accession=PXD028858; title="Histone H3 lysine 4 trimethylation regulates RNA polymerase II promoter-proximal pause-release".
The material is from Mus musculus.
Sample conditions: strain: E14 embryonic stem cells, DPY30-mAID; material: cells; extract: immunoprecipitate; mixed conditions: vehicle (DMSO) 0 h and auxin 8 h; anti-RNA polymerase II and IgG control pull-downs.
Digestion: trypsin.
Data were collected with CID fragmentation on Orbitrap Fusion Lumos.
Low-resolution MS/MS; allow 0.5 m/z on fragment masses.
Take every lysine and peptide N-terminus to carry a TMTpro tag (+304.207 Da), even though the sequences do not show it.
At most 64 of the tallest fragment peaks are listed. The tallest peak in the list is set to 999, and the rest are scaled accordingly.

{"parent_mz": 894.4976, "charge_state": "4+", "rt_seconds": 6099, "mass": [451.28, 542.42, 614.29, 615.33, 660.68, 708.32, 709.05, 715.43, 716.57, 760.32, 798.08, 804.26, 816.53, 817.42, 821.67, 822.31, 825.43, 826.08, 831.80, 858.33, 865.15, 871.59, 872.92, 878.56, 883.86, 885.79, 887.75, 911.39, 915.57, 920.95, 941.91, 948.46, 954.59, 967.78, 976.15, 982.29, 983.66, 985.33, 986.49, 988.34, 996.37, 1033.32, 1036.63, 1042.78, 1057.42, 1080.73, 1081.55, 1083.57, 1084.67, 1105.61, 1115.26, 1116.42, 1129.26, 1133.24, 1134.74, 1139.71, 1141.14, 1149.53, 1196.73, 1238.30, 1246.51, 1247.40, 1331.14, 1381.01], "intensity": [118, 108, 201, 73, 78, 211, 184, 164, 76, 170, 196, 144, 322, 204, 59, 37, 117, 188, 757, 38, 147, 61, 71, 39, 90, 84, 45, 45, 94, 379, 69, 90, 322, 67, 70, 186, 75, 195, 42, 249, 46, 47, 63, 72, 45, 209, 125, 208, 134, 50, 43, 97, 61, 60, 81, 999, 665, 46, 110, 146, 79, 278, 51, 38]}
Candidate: TFTVTEKPEVIDASELTPAVTTYK + a sodium ion in place of a proton (+21.982 Da) (site open)
Conf.: 90%
Alternatives: none in contention
From protein: Immunoglobulin G-binding protein G (spg, P06654)
Neutral mass: 3573.961 Da
What each peak is: 451.28 y1, 614.29 y2, 715.43 y3, 816.53 y4, 915.57 y5, 1083.57 y7, 542.42 y7++, 804.26 y12++, 967.78 y15++, 1080.73 y17++, 865.15 y18+++, 983.66 b6, 708.32 b7++, 821.67 b9++, 985.33 b12++, 1139.71 b15++, 976.15 b12-H2O++, 615.33 y2 M+1, 716.57 y3 M+1, 817.42 y4 M+1, 1084.67 y7 M+1